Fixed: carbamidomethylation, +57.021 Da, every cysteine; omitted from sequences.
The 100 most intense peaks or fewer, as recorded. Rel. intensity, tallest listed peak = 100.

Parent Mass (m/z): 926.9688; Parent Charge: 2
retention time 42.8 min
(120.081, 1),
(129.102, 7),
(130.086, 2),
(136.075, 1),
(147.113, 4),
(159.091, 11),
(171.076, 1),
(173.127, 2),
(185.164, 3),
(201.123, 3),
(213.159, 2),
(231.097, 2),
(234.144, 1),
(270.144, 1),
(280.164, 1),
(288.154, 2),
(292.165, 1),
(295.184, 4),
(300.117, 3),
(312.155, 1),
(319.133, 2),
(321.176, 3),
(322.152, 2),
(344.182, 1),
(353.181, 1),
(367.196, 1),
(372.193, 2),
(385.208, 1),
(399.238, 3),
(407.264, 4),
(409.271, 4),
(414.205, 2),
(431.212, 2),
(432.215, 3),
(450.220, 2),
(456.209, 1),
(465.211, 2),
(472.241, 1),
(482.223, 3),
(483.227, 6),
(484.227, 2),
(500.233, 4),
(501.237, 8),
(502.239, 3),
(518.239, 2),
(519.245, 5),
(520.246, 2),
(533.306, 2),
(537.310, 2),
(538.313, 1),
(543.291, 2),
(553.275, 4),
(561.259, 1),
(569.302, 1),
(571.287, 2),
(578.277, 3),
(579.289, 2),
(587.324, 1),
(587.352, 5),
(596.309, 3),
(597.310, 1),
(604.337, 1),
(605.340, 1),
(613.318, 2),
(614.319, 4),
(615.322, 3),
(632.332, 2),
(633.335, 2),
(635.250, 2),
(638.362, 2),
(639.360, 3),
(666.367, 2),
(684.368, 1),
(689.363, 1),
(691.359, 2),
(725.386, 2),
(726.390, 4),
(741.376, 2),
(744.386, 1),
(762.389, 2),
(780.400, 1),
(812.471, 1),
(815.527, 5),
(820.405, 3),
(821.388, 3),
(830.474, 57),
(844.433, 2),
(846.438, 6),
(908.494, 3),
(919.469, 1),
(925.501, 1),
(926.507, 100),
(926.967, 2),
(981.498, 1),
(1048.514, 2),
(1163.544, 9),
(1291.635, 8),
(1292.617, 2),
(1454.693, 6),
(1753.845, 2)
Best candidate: VLWYKDEVEIQESSK 0.99
PTMs: none
Calculated monoisotopic mass: 1851.9254 Da
Explained intensity: 20%
Bonds covered: 14 of 14
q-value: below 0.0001
Source protein: Titin (Ttn, A2ASS6)
Protein's organism: Mus musculus
Precursor neutral mass: 1851.923 Da
Stretches of unproven order: none
Assignments:
- 147.113: y1
- 234.144: y2
- 321.176: y3
- 450.220: y4
- 578.277: y5
- 691.359: y6
- 820.405: y7
- 919.469: y8
- 1048.514: y9
- 1163.544: y10
- 1291.635: y11
- 1454.693: y12
- 1753.845: y14
- 213.159: b2
- 399.238: b3
- 129.102: y1-H2O
- 130.086: y1-NH3
- 185.164: a2
- 926.967: precursor²⁺
- 472.241: int KDEV
- 500.233: int EIQE
- 136.075: imm Y
- 159.091: imm W

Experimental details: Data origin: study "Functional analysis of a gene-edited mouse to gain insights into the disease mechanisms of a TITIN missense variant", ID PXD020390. Derived from Mus musculus. The sample: material: heart. Enzyme used for proteolysis: trypsin. Source instrument: Q Exactive.